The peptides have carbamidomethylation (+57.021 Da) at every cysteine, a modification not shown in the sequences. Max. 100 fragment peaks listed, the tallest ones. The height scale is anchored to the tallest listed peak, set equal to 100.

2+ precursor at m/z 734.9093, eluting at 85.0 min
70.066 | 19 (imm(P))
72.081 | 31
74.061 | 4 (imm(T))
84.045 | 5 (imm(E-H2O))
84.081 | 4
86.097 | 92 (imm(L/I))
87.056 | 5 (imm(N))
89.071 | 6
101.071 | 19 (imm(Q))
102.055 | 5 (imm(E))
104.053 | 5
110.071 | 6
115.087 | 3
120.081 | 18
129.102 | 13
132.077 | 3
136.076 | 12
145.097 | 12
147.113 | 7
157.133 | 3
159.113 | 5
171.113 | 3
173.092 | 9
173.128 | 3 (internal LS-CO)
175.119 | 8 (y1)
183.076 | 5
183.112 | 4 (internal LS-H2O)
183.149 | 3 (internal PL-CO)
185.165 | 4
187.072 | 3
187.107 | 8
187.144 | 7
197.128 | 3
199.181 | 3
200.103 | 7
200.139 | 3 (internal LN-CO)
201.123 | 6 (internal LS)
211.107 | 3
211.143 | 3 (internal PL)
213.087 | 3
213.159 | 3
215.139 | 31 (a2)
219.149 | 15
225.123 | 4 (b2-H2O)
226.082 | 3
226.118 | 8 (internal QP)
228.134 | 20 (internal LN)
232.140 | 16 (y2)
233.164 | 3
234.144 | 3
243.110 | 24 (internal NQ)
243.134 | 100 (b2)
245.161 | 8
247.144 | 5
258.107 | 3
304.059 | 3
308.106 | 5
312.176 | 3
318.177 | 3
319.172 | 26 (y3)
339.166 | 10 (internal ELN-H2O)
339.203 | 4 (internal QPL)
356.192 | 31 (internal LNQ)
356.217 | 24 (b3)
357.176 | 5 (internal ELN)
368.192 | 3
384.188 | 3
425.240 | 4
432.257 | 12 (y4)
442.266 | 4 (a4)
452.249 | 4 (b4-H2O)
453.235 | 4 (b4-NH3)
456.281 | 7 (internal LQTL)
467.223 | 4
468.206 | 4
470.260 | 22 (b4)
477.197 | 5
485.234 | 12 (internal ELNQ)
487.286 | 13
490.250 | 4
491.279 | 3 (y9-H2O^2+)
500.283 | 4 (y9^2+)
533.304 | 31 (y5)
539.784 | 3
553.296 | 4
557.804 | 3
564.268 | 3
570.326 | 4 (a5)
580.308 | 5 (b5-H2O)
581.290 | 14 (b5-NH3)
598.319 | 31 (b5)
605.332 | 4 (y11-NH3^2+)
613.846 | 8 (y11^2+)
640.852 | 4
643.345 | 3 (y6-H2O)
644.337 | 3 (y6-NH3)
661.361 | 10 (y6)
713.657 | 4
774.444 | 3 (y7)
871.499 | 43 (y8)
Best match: LELNQPLQTLSGR (99%)
PTMs: none | Theoretical neutral mass: 1467.8045 Da | Precursor mass error: -0.3 ppm | Intensity explained: 70% | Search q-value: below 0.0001 | From protein: U3 small nucleolar RNA-associated protein 5 (CNAG_03602, J9VI77) | Residues: 583-595 | Organism: Cryptococcus neoformans | Measured neutral mass: 1467.804 Da | Order not fixed by the main ion series: L1-E2

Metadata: This one is from Cryptococcus neoformans VNI. Sample details: strain: clinical isolate 2807 (VNI); material: cytoplasmic protein extract of yeast cells; medium: minimal medium. Peptides were generated by digestion with trypsin. MS instrument: Q Exactive HF.